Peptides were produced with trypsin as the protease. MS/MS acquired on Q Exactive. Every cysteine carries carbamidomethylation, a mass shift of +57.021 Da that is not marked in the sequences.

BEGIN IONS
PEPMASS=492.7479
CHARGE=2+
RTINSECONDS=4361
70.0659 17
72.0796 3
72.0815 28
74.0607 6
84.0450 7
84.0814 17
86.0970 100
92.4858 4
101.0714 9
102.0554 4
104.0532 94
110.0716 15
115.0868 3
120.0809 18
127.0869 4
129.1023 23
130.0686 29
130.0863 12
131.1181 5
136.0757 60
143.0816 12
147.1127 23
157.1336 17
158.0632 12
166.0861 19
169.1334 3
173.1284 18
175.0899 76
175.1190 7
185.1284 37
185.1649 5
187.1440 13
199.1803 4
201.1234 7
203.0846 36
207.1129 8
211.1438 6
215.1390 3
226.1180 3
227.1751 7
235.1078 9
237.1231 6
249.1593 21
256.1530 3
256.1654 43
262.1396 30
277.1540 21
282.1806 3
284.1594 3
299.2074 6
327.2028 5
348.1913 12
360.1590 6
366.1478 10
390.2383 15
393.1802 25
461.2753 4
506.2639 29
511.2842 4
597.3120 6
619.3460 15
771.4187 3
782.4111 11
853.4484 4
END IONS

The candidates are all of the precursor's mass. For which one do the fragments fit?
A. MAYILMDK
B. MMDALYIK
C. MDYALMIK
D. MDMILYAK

A

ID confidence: 99%
Peak identities: immonium K-NH3 = 84.08 | immonium L/I = 86.10 | immonium M = 104.05 | y1-H2O = 129.10 | y1-NH3 = 130.09 | immonium Y = 136.08 | y1 = 147.11 | a2 = 175.09 | internal-IL-CO = 199.18 | b2 = 203.08 | internal-AY-CO = 207.11 | internal-IL = 227.18 | internal-AY = 235.11 | internal-YI-CO = 249.16 | y2 = 262.14 | internal-YI = 277.15 | internal-AYI = 348.19 | internal-LMD = 360.16 | b3 = 366.15 | internal-YIL = 390.24 | y3 = 393.18 | internal-AYIL = 461.28 | y4 = 506.26 | y5 = 619.35 | y6 = 782.41 | y7 = 853.45